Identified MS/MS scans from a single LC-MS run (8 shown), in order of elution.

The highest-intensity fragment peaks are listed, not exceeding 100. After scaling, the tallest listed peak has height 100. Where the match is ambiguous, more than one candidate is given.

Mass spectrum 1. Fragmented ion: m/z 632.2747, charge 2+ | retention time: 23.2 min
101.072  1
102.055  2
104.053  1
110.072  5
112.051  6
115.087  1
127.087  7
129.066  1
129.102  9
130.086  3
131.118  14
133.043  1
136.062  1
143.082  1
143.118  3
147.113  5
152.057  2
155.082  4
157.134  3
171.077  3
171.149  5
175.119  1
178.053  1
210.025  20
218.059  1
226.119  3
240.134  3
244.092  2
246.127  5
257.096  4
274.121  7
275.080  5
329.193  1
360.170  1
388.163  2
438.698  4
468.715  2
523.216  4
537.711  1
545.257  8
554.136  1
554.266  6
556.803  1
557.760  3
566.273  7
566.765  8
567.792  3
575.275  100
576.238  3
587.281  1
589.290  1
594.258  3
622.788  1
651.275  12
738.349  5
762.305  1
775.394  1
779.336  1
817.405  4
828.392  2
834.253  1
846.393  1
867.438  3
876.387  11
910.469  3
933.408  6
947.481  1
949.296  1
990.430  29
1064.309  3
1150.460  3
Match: LC[Carbamidomethyl]GGPQGAC[Carbamidomethyl]SEK, probability 99%
Peak assignments:
101.072: Imm-Q
102.055: Imm-E
129.102: y1-H2O
130.086: y1-NH3
133.043: Imm-C(cam)
147.113: y1
246.127: a2
274.121: b2
275.080: int. C[Carbamidomethyl]GG
360.170: a4
388.163: b4
438.698: y8++
523.216: y4
576.238: y5-H2O
594.258: y5
651.275: y6
762.305: y7-NH3
779.336: y7
876.387: y8
933.408: y9
990.430: y10
1150.460: y11

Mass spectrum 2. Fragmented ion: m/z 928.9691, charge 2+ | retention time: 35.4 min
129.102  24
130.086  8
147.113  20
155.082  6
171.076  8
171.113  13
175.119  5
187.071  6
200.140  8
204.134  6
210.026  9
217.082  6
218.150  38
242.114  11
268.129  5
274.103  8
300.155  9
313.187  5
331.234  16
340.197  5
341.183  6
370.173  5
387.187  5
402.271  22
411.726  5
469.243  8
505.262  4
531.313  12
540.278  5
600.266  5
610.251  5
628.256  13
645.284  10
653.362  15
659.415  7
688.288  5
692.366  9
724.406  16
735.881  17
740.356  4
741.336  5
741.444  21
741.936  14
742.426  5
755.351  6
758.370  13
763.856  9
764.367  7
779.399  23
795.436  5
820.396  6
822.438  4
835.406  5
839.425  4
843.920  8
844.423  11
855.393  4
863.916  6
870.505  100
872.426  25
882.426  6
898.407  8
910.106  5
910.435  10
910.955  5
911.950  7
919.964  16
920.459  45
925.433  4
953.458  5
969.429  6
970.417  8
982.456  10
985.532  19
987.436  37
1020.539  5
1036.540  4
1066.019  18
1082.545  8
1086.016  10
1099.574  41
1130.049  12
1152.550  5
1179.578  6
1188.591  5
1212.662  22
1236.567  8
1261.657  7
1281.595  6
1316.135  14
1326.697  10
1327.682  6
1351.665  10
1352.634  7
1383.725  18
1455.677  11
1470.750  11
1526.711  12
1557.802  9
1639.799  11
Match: IGESSGNLNDPNKEALAK, probability 99%
Peak assignments:
129.102: y1-H2O
130.086: y1-NH3
147.113: y1
171.113: b2
187.071: int. GE
200.140: y2-H2O
217.082: int. ES
218.150: y2
274.103: int. GES
300.155: b3
331.234: y3
340.197: int. PNK
387.187: b4
402.271: y4
469.243: int. PNKE
531.313: y5
540.278: int. PNKEA
628.256: b7-NH3
645.284: b7
653.362: int. PNKEAL
659.415: y6
692.366: y13++
735.881: y14++
740.356: b8-H2O
741.336: b8-NH3
755.351: b15-NH3++
758.370: b8
763.856: b15++
779.399: y15++
820.396: b16++
835.406: y16-NH3++
843.920: y16++
844.423: y16++ M+1
855.393: b9-NH3
863.916: y17-NH3++
870.505: y8
919.964: parent-H2O++
920.459: parent-NH3++
969.429: b10-H2O
970.417: b10-NH3
985.532: y9
987.436: b10
1082.545: y10-NH3
1099.574: y10
1212.662: y11
1326.697: y12
1383.725: y13
1455.677: b14
1470.750: y14
1526.711: b15
1557.802: y15
1639.799: b16

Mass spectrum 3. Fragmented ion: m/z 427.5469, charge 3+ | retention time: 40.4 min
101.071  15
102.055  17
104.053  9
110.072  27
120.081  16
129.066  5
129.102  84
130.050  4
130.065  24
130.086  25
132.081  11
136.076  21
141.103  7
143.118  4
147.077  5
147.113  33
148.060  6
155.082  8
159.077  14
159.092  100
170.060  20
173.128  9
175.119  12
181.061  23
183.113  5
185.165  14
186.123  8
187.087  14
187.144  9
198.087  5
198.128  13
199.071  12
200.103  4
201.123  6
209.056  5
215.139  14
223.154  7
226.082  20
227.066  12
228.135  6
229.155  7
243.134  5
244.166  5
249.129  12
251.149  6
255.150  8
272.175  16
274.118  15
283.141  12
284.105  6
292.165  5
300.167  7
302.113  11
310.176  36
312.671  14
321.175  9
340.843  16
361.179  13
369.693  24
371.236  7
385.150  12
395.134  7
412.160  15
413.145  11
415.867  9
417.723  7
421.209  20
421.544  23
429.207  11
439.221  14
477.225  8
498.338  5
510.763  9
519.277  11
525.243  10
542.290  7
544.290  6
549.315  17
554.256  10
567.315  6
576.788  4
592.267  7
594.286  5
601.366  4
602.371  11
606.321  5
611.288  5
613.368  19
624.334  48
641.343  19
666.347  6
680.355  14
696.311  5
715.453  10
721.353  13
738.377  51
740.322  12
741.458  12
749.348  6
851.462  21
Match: QDWLNGKEYK, probability 99%
Peak assignments:
101.071: a1
102.055: Imm-E
129.102: y1-H2O
130.086: y1-NH3
136.076: Imm-Y
147.077: y2-NH3++
147.113: y1
159.092: Imm-W
186.123: int. GK
226.082: b2-H2O
227.066: b2-NH3
228.135: int. LN
274.118: int. DW-CO
292.165: y2-H2O
300.167: int. NGK
302.113: int. DW
310.176: y2
312.671: y5++
361.179: y6-NH3++
369.693: y6++
412.160: b3-H2O
413.145: b3-NH3
417.723: y7-NH3++
421.209: y3-H2O
421.544: parent-H2O+++
429.207: int. NGKE
439.221: y3
477.225: b8-H2O++
510.763: y8-NH3++
519.277: y8++
525.243: b4-H2O
567.315: y4
576.788: y9++
606.321: y5-H2O
624.334: y5
696.311: b6-H2O
721.353: y6-NH3
738.377: y6
851.462: y7

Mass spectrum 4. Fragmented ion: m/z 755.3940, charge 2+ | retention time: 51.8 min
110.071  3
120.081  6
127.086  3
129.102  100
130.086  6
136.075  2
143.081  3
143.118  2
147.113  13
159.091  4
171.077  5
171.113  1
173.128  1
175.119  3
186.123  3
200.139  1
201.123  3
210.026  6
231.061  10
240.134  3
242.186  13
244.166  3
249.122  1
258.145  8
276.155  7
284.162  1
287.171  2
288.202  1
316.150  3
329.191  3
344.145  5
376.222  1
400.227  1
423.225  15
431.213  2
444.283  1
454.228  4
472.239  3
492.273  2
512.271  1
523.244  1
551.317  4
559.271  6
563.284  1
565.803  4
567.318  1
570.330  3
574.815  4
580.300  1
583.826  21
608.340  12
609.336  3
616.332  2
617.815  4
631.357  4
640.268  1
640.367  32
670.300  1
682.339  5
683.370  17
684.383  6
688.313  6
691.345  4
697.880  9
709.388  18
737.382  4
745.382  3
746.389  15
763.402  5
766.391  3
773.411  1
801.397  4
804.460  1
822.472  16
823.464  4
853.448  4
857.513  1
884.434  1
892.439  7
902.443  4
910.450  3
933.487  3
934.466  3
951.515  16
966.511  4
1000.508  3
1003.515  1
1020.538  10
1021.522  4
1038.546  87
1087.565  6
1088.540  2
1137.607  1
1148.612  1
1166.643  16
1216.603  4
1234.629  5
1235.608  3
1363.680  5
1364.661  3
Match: DDLKSELTGKFEK, probability 99%
Peak assignments:
120.081: Imm-F
129.102: y1-H2O
130.086: y1-NH3
147.113: y1
186.123: int. GK
231.061: b2
242.186: int. LK
258.145: y2-H2O
276.155: y2
287.171: int. TGK
316.150: a3
344.145: b3
423.225: y3
431.213: int. SELT
454.228: b4-H2O
472.239: b4
551.317: y4
559.271: b5
574.815: y10-H2O++
583.826: y10++
608.340: y5
617.815: b11++
631.357: y11-H2O++
640.367: y11++
670.300: b6-H2O
682.339: b12++
688.313: b6
697.880: y12++
709.388: y6
746.389: parent-H2O++
801.397: b7
804.460: y7-H2O
822.472: y7
884.434: b8-H2O
902.443: b8
951.515: y8
1020.538: y9-H2O
1021.522: y9-NH3
1038.546: y9
1087.565: b10
1166.643: y10
1234.629: b11
1363.680: b12

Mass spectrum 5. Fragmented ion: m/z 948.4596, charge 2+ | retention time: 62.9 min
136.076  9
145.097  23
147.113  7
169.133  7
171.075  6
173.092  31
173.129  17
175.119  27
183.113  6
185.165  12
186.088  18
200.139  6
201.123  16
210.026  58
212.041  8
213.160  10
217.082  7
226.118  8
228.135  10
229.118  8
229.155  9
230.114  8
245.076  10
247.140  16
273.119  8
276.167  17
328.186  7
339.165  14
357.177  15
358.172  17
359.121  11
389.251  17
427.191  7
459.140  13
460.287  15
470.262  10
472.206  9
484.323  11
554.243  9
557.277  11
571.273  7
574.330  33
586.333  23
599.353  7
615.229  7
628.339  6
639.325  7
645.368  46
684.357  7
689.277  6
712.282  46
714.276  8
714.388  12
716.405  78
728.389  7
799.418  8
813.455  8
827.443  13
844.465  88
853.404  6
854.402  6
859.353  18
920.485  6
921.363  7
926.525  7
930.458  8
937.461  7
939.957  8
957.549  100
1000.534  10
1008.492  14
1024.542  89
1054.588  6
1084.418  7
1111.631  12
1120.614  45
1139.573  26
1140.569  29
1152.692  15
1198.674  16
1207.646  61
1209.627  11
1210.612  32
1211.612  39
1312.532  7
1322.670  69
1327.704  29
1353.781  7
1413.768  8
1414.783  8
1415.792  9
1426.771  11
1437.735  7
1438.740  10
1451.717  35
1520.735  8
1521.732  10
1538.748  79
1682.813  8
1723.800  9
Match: TAGQSEDSYLQAANALTR, probability 99%
Peak assignments:
136.076: Imm-Y
145.097: a2
173.092: b2
175.119: y1
186.088: int. GQ
217.082: int. SE
230.114: b3
245.076: int. ED
273.119: int. GQS
276.167: y2
358.172: b4
389.251: y3
427.191: b5-H2O
460.287: y4
574.330: y5
628.339: y6-NH3
645.368: y6
689.277: b7
716.405: y7
827.443: y8-NH3
844.465: y8
853.404: y16-H2O++
921.363: b9-H2O
957.549: y9
1120.614: y10
1207.646: y11
1322.670: y12
1451.717: y13
1520.735: y14-H2O
1521.732: y14-NH3
1538.748: y14

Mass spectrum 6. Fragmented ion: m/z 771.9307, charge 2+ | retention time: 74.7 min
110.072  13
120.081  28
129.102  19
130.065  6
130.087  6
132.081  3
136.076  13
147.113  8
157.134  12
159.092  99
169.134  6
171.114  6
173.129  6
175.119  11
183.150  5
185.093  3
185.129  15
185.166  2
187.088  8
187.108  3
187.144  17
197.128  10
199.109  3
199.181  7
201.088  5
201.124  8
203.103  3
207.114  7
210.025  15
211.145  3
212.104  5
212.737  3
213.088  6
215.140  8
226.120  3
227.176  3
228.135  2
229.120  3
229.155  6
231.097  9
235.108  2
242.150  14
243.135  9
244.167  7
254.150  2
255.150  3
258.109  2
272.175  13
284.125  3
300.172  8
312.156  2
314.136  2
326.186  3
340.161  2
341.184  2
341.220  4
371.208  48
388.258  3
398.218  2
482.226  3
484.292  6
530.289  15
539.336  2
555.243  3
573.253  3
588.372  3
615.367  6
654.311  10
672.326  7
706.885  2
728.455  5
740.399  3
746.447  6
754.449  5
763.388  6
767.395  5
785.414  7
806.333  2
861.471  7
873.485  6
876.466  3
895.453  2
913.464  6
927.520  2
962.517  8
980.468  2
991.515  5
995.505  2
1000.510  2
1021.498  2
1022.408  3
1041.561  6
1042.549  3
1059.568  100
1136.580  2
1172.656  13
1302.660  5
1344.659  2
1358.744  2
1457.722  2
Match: ALWLPTDSATVLQK, probability 99%
Peak assignments:
129.102: y1-H2O
130.087: y1-NH3
147.113: y1
157.134: a2
159.092: Imm-W
171.114: int. PT-CO
173.129: int. TV-CO
183.150: int. LP-CO
185.129: b2
199.109: int. PT
201.124: int. TV
211.145: int. LP
242.150: int. LQ
272.175: int. LW-CO
300.172: int. LW
314.136: int. PTD
341.220: int. VLQ
371.208: b3
388.258: y3
484.292: b4
530.289: y10++
573.253: int. PTDSAT
588.372: y5
746.447: y7
861.471: y8
962.517: y9
1041.561: y10-H2O
1042.549: y10-NH3
1059.568: y10
1172.656: y11
1358.744: y12

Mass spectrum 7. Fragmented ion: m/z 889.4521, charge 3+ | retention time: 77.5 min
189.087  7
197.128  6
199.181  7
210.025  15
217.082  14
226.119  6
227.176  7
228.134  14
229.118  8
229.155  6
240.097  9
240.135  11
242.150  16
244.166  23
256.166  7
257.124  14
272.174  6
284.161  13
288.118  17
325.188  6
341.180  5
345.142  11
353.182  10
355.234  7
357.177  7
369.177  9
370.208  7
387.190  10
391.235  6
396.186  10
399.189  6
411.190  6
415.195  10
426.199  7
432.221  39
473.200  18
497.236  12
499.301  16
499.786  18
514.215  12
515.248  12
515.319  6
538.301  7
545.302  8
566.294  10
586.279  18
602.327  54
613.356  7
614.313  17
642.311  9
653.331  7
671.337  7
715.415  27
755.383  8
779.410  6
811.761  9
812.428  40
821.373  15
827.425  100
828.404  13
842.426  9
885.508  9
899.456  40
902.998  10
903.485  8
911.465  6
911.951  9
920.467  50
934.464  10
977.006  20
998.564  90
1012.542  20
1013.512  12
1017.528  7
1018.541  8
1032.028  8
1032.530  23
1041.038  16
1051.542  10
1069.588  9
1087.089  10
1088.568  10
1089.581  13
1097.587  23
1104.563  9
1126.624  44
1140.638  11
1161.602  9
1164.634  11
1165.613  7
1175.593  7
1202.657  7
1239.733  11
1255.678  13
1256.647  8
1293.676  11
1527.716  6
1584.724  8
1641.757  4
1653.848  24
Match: SEQQLQLWPSDVDKLSPTDNLPR, probability 99%
Peak assignments:
189.087: a2
217.082: b2
272.174: y2
325.188: int. NLP
345.142: b3
355.234: int. LQL
370.208: int. QQL
399.189: int. PSDV
473.200: b4
499.301: y4
514.215: int. PSDVD
586.279: b5
642.311: int. PSDVDK
812.428: y7
827.425: b7
899.456: y8
911.465: y16-H2O++
911.951: y16-NH3++
920.467: y16++
977.006: y17++
1012.542: y9
1013.512: b8
1032.028: y18-H2O++
1032.530: y18-NH3++
1041.038: y18++
1088.568: y19-H2O++
1097.587: y19++
1140.638: y10
1161.602: y20++
1255.678: y11
1653.848: y15

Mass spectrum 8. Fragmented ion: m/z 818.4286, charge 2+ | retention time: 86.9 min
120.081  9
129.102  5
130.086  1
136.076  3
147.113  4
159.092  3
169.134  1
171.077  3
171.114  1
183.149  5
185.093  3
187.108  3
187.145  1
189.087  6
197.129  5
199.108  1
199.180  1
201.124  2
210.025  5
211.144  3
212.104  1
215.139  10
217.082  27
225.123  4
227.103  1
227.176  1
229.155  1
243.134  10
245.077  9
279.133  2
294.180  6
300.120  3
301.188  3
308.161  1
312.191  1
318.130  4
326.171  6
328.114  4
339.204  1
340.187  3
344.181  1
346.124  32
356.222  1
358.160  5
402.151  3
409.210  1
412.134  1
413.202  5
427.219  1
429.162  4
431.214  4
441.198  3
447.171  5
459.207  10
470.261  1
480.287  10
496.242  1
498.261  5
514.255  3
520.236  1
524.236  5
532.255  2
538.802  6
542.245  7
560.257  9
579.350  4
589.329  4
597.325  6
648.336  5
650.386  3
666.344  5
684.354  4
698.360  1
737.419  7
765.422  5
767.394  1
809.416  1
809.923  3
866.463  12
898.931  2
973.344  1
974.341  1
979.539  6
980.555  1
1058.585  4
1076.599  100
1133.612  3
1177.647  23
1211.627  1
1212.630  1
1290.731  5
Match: TDELTPIESAVSVFK, probability 99%
Peak assignments:
120.081: Imm-F
129.102: y1-H2O
130.086: y1-NH3
147.113: y1
171.114: int. AV
183.149: int. PI-CO
187.108: int. VS
187.145: int. LT-CO
189.087: a2
197.129: int. LT-H2O
199.108: int. TP
211.144: int. PI
215.139: int. LT
217.082: b2
225.123: int. EL-H2O
243.134: int. EL
245.077: int. DE
294.180: y2
312.191: int. LTP
318.130: a3
326.171: int. ELT-H2O
328.114: b3-H2O
340.187: int. PIE
344.181: int. ELT
346.124: b3
358.160: int. DEL
427.219: int. PIES
431.214: a4
441.198: b4-H2O
459.207: b4
480.287: y4
538.802: y10++
542.245: b5-H2O
560.257: b5
579.350: y5
589.329: y11++
597.325: int. PIESAV
650.386: y6
737.419: y7
809.416: parent-H2O++
866.463: y8
979.539: y9
1058.585: y10-H2O
1076.599: y10
1177.647: y11
1290.731: y12

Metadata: Source organism: Homo sapiens. The sample: material: lung tissue; clinical group: lung adenocarcinoma tumor; method: nanoLC-MS/MS, Q Exactive Plus, data-dependent, label-free. Frag. method: HCD.